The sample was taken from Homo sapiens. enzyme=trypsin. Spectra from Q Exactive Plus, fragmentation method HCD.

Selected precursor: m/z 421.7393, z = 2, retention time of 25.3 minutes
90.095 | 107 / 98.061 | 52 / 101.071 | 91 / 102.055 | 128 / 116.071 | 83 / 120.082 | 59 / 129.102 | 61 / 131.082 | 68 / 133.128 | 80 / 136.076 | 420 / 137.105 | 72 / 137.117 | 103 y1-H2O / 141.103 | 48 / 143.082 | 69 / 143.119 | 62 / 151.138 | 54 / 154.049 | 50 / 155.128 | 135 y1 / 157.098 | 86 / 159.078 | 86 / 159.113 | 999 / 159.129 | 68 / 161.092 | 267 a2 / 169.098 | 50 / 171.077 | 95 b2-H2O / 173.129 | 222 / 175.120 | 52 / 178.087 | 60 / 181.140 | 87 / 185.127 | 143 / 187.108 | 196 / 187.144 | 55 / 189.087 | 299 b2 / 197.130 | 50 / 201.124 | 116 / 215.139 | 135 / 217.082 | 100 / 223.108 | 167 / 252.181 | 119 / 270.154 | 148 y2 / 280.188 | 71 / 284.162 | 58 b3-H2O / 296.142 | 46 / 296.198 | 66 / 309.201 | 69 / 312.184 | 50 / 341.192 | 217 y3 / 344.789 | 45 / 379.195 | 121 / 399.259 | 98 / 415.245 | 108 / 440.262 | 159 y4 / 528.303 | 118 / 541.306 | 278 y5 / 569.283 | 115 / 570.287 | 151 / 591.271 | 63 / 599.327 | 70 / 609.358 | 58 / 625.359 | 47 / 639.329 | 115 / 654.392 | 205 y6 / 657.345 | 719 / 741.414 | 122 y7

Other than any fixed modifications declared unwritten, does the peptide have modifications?
Yes, the peptide bears a heavy SILAC label on K8.

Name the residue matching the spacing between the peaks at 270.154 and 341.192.
Gap of 71.038 observed, consistent with residue mass 71.037 for alanine (A).

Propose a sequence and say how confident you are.
1) TSLTVADK[+8.0142] [0.99]

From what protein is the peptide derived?
Kinesin-like protein KIF11 (KIF11, P52732), residues 660 to 667.

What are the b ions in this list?
b2.

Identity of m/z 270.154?
Peak at m/z 270.154, assigned y2: the last 2 residues (DK), charge 1+.

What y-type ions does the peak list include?
y1, y2, y3, y4, y5, y6 and y7.